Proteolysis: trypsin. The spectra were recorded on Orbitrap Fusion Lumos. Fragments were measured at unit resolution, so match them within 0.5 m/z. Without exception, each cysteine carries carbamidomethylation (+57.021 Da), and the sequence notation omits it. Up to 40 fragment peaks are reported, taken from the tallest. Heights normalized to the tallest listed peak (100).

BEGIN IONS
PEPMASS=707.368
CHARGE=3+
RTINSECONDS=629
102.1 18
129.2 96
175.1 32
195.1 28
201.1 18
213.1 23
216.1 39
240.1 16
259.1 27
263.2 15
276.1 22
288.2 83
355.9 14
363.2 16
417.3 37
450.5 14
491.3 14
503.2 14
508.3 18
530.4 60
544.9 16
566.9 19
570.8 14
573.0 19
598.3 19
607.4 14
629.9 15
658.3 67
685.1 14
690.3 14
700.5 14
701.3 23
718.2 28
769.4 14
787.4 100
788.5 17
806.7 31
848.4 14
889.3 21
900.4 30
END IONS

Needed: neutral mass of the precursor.
M = (m/z − 1.00728) × 3 = 2119.082 Da.

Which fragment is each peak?
175.1 y1, 288.2 y2, 417.3 y3, 530.4 y4, 658.3 y5, 787.4 y6, 900.4 y7, 508.3 y8²⁺, 573.0 y9²⁺, 889.3 y14²⁺, 216.1 b2, 491.3 b4, 718.2 b6, 769.4 y6-H2O, 700.5 b6-H2O, 788.5 y6+i

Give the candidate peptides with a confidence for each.
KSQFQVEEEDIEKLEIR
Estimated confidence: 99%

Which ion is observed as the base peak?
The annotation at m/z 787.4 is y6, which stands for the last 6 residues (EKLEIR), charge 1+.

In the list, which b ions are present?
b2, b4 and b6.

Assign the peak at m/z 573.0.
The identity of the m/z 573.0 peak is y9²⁺: the last 9 residues (EDIEKLEIR), charge 2+.